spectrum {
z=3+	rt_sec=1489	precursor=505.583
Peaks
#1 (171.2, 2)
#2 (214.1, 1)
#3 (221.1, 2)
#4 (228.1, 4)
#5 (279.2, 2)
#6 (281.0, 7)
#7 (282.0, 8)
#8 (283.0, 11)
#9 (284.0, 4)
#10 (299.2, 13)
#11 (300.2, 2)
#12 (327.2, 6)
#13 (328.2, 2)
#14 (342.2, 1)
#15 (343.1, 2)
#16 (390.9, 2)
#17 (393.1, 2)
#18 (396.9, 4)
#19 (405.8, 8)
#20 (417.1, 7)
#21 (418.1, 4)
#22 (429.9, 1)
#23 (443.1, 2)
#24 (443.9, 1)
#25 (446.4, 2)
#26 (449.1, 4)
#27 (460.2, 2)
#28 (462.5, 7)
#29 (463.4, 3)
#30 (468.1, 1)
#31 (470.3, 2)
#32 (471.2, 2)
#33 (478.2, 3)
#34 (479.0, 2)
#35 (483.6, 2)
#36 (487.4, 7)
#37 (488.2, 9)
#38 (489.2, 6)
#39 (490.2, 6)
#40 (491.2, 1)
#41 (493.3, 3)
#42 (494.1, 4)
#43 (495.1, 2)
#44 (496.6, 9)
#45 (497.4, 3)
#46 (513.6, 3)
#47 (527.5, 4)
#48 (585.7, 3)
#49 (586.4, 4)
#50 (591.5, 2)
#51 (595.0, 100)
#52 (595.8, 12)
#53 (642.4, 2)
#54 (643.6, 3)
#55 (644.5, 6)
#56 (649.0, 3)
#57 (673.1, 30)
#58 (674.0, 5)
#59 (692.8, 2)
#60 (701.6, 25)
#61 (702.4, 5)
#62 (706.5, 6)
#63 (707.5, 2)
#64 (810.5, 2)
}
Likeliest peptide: LGGVYTNPASHGEGR
Est. probability: 99%
Monoisotopic mass: 1513.7274 Da; Species: Butyrivibrio fibrisolvens; Observed mass: 1513.727 Da
Matched peaks: y11(2+) = 595.0, y13(2+) = 673.1, y14(2+) = 701.6, a4 = 299.2, y8(2+) = 405.8, b4 = 327.2, y12(2+) = 644.5, b3 = 228.1, y8 = 810.5

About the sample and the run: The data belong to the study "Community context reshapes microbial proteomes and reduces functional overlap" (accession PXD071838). Proteins were subjected to digestion with trypsin. The method of fragmentation was CID. Fragment tolerance: 0.5 m/z.